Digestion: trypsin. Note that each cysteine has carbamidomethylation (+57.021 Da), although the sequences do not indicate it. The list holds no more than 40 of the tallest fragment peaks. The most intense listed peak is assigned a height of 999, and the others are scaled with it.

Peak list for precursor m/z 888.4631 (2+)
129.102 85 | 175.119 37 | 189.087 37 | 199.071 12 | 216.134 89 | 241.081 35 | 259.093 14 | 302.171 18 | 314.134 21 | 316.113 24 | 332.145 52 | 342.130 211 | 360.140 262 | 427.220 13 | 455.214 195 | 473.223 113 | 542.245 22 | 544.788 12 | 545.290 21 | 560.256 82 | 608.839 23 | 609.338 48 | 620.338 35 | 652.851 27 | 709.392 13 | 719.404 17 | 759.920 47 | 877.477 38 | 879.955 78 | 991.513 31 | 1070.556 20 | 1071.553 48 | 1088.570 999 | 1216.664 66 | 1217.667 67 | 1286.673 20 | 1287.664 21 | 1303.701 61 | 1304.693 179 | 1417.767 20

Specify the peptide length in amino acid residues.
A total of 17 residues.

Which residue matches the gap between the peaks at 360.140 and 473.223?
Difference 113.083, in line with leucine or isoleucine (L/I) (residue mass 113.084).

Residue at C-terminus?
R = arginine.

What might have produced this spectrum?
[Acetyl]-TDTLSKPNGTVSSSAIR
Confidence: 99%
Close rivals: n/a

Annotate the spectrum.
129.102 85 [?] | 175.119 37 [y1] | 189.087 37 [?] | 199.071 12 [?] | 216.134 89 [int SK] | 241.081 35 [b2-18] | 259.093 14 [b2] | 302.171 18 [int TLS] | 314.134 21 [?] | 316.113 24 [?] | 332.145 52 [a3] | 342.130 211 [b3-18] | 360.140 262 [b3] | 427.220 13 [?] | 455.214 195 [b4-18] | 473.223 113 [b4] | 542.245 22 [b5-18] | 544.788 12 [y11(2+)] | 545.290 21 [?] | 560.256 82 [b5] | 608.839 23 [y12(2+)] | 609.338 48 [?] | 620.338 35 [y6] | 652.851 27 [?] | 709.392 13 [?] | 719.404 17 [y7] | 759.920 47 [?] | 877.477 38 [y9] | 879.955 78 [precursor-17(2+)] | 991.513 31 [y10] | 1070.556 20 [y11-18] | 1071.553 48 [y11-17] | 1088.570 999 [y11] | 1216.664 66 [y12] | 1217.667 67 [y12 iso1] | 1286.673 20 [y13-17] | 1287.664 21 [?] | 1303.701 61 [y13] | 1304.693 179 [?] | 1417.767 20 [?]

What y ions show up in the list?
y1, y6, y7, y9, y10, y11, y12 and y13.

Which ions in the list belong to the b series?
b2, b3, b4 and b5.

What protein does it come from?
Heme peroxidase (SMACR_08010, A0A8S8ZUB8), residues 2 to 18.

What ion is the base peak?
At m/z 1088.570 the ion is y11, which denotes the last 11 residues (PNGTVSSSAIR), charge 1+.